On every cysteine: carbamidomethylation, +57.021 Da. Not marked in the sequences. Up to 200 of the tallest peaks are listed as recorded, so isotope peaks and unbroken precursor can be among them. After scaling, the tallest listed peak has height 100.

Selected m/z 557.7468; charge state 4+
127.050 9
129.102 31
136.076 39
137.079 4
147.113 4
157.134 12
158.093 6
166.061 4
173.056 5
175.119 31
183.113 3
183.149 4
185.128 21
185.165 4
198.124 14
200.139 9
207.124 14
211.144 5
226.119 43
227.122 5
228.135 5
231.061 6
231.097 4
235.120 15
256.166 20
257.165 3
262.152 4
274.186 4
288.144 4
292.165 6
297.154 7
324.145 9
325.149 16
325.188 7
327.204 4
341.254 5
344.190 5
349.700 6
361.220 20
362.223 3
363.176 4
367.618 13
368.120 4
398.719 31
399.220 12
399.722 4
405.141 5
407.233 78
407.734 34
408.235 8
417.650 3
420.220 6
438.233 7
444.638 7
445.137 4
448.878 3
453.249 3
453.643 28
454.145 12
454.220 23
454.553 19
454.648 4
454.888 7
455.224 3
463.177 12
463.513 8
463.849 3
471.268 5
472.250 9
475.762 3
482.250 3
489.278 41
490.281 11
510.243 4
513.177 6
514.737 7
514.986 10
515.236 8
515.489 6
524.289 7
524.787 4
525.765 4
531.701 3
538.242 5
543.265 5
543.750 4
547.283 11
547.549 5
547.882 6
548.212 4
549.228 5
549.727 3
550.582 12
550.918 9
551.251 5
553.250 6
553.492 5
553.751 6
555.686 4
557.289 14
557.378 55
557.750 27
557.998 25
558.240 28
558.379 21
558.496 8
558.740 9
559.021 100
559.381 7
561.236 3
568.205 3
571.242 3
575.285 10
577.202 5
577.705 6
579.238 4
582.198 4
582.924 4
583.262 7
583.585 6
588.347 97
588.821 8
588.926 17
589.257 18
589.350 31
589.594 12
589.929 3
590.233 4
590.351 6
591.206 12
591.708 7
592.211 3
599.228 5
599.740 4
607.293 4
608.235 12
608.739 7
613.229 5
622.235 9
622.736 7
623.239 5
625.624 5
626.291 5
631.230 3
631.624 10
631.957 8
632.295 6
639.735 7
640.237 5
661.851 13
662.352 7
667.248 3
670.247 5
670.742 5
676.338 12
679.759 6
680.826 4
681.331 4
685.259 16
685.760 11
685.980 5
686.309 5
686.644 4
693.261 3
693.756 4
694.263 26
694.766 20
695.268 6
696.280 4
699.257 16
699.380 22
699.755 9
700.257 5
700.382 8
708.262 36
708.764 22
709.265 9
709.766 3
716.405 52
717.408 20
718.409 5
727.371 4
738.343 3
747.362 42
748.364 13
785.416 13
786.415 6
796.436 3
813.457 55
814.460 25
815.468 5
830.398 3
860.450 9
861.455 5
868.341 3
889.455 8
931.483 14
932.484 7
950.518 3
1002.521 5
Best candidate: GDYKDSSDFGAPHPQVQSVR + a calcium ion in place of two protons (+37.947 Da) (site open) (confidence 0.90)
From protein: Beta-crystallin B2 (CRYBB2, P43320)
Residues: 169-188
Species: Homo sapiens
Observed mass: 2226.958 Da
Annotation:
Imm-Y: 136.076
Imm-Y+i: 137.079
y1-NH3: 158.093
b2: 173.056
y1: 175.119
internal PQ-CO: 198.124
internal QV-CO: 200.139
internal PH-CO: 207.124
internal PQ: 226.119
internal PQ+i: 227.122
internal QV: 228.135
internal PH: 235.120
y2: 274.186
internal YK: 292.165
internal PQV: 325.188
y3-NH3: 344.190
y6-H2O(2+): 349.700
y3: 361.220
y3+i: 362.223
internal HPQ: 363.176
y7-NH3(2+): 398.719
y7-NH3(2+)+i: 399.220
y7-NH3(2+)+2i: 399.722
y7(2+): 407.233
y7(2+)+i: 407.734
y7(2+)+2i: 408.235
b8-H2O(2+): 444.638
b8-H2O(2+)+i: 445.137
internal PQVQ: 453.249
b8(2+): 453.643
b8(2+)+i: 454.145
b8(2+)+2i: 454.648
y4-H2O: 471.268
y4-NH3: 472.250
y8(2+): 475.762
y4: 489.278
y4+i: 490.281
y18(4+): 514.737
y18(4+)+i: 514.986
y18(4+)+2i: 515.236
y18(4+)+3i: 515.489
y9(2+): 524.289
y9(2+)+i: 524.787
b15(3+): 547.549
b15(3+)+i: 547.882
b15(3+)+2i: 548.212
y15(3+): 550.582
y15(3+)+i: 550.918
y15(3+)+2i: 551.251
prec-H2O(4+): 553.250
prec-NH3(4+): 553.492
b10(2+): 555.686
prec(4+): 557.750
prec(4+)+i: 557.998
b5-H2O: 561.236
b5: 579.238
b11-H2O(2+): 582.198
y5: 588.347
y16(3+): 588.926
y16(3+)+i: 589.257
y16(3+)+2i: 589.594
y16(3+)+3i: 589.929
b11(2+): 591.206
b11(2+)+i: 591.708
b11(2+)+2i: 592.211
y17(3+): 631.624
y17(3+)+i: 631.957
y17(3+)+2i: 632.295
b12(2+): 639.735
b12(2+)+i: 640.237
y12(2+): 661.851
y12(2+)+i: 662.352
y18(3+): 685.980
y18(3+)+i: 686.309
y18(3+)+2i: 686.644
b13-H2O(2+): 699.257
y6-NH3: 699.380
b13-H2O(2+)+i: 699.755
b13-H2O(2+)+2i: 700.257
y6-NH3+i: 700.382
b13(2+): 708.262
b13(2+)+i: 708.764
b13(2+)+2i: 709.265
b13(2+)+3i: 709.766
y6: 716.405
y6+i: 717.408
y6+2i: 718.409
y13(2+): 738.343
y7-NH3: 796.436
y7: 813.457
y7+i: 814.460
y7+2i: 815.468
y8: 950.518

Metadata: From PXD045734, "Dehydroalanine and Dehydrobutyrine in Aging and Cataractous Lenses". Sample origin: Homo sapiens. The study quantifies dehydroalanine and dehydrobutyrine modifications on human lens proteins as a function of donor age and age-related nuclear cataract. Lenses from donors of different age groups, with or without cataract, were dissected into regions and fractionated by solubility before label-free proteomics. Digestion protease: trypsin. Precursors were fragmented using HCD; instrument: Q Exactive.